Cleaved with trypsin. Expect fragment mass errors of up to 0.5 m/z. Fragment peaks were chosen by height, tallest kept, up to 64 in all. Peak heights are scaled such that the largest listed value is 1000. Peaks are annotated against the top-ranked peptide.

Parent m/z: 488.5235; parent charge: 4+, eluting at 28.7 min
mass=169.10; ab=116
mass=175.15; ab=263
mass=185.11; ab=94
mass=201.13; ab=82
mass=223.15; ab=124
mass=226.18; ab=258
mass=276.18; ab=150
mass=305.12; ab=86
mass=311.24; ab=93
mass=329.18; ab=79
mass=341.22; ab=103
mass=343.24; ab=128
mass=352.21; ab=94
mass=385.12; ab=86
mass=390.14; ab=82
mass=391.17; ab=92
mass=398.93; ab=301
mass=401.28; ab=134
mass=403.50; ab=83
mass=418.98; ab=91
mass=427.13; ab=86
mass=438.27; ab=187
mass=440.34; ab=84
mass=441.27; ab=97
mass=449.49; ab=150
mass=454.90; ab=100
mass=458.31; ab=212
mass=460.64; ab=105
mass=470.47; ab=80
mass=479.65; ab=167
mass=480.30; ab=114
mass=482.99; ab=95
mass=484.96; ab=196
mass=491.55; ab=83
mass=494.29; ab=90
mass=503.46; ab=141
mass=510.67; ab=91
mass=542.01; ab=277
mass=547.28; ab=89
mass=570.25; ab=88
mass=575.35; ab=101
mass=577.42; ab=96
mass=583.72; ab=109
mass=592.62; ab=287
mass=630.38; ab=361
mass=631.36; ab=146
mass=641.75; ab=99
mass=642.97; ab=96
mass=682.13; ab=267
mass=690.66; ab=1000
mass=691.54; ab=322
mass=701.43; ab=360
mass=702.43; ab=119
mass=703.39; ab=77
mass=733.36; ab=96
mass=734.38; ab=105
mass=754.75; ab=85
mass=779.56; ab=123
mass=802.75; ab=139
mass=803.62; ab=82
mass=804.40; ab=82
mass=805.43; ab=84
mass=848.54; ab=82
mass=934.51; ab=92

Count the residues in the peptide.
19 residues in total.

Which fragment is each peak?
y1	175.15
y3	385.12
y7 2+	398.93
y9 2+	484.96
y10 2+	542.01
y11 2+	592.62
y13 2+	690.66
y14 2+	754.75
b15 2+	733.36
b4-H2O	329.18

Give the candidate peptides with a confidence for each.
SGTTPKPVTNATPGRTPLR
ID confidence: 0.99

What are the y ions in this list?
y1, y3, y7, y9, y10, y11, y13 and y14.

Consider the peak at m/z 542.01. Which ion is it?
The m/z 542.01 peak is y10 2+, meaning the last 10 residues (NATPGRTPLR), charge 2+.

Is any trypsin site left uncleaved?
Total missed: 1 (after R15).

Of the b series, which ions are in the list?
b15.